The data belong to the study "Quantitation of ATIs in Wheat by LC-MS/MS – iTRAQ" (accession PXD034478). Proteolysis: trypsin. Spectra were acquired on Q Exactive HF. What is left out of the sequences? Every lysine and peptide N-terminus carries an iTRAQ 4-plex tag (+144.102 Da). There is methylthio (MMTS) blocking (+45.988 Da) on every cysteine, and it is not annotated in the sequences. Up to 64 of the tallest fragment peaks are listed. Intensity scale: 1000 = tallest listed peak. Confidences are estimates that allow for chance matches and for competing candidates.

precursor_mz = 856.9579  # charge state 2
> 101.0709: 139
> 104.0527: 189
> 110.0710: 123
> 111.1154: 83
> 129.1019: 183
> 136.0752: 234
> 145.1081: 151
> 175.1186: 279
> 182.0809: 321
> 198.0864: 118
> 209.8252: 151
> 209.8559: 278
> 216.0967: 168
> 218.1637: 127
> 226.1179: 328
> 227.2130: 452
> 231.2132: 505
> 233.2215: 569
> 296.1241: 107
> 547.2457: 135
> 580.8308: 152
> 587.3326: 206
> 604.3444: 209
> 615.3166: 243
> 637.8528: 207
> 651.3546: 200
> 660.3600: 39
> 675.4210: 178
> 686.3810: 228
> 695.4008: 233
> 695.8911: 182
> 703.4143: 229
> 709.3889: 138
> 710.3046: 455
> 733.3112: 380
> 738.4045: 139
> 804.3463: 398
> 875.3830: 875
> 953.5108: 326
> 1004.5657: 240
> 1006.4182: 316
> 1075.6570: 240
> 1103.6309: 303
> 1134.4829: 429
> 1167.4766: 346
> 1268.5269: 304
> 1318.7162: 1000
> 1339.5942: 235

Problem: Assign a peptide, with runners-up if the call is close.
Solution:
#1 TTTRVPFGVGTGVGGY (99%)

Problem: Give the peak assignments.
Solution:
Imm-Y	136.0752
tag ion	145.1081
y1	182.0809
GTG-18 internal	198.0864
GTG internal	216.0967
a1	218.1637
y3	296.1241
b10(2+)	580.8308
b4-17	587.3326
b4	604.3444
b12-17(2+)	651.3546
a5	675.4210
b5	703.4143
b13(2+)	709.3889
b8	1004.5657
b9	1103.6309
b12	1318.7162

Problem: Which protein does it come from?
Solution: Low-molecular-weight glutenin subunit (GluB3-3, D5FPE1, Triticum turgidum), residues 377 to 392; number of other genes with the same peptide: 7.

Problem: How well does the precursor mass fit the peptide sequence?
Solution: The expected m/z is 856.9580, making the error -0.2 ppm.

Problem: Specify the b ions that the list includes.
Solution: b4, b5, b8, b9, b10, b12 and b13.